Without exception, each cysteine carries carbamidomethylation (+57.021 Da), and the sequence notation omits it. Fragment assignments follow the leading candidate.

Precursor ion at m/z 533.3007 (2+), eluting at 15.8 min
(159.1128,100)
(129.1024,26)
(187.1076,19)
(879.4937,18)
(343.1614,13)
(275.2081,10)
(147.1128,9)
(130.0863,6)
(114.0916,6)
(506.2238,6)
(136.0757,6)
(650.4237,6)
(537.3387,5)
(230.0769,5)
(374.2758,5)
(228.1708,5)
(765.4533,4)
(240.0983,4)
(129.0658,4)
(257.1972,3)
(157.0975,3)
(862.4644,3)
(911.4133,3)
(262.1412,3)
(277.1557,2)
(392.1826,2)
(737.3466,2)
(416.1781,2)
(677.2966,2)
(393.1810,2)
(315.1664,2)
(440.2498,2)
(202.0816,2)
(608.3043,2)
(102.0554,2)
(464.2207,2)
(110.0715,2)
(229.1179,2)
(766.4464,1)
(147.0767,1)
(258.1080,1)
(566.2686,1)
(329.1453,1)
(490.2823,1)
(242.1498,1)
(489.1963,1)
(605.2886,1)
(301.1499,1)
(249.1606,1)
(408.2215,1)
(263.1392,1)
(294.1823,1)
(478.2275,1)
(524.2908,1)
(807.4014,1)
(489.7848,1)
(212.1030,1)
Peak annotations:
- y1-H2O, 129.1024
- y1-NH3, 130.0863
- Imm-Y, 136.0757
- y1, 147.1128
- a2, 159.1128
- b2, 187.1076
- internal ND-CO, 202.0816
- internal VK, 228.1708
- internal DL, 229.1179
- internal ND, 230.0769
- internal LY-CO, 249.1606
- y2-H2O, 257.1972
- internal YV, 263.1392
- y2, 275.2081
- internal LY, 277.1557
- b3, 301.1499
- internal VND, 329.1453
- internal NDL, 343.1614
- y3, 374.2758
- internal DLY, 392.1826
- b4, 416.1781
- y7++, 440.2498
- y8++, 489.7848
- internal NDLY, 506.2238
- p-H2O++, 524.2908
- y4, 537.3387
- y5, 650.4237
- y6, 765.4533
- y7-NH3, 862.4644
- y7, 879.4937
Possible sequences:
  SVNDLYVKK (near certain)
Molecular formula: C48H80N12O15; Precursor mass error: +0.2 ppm; Bonds covered: 8 of 8; Observed mass: 1064.587 Da; Residues the ladder does not order: none

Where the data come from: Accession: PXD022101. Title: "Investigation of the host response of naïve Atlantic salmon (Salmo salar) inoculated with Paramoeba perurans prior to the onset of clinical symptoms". The specimen is from Salmo salar. Recorded for this sample: material: blood serum. Protein digestion was performed with trypsin. Spectra were acquired by HCD fragmentation; the instrument was Q Exactive.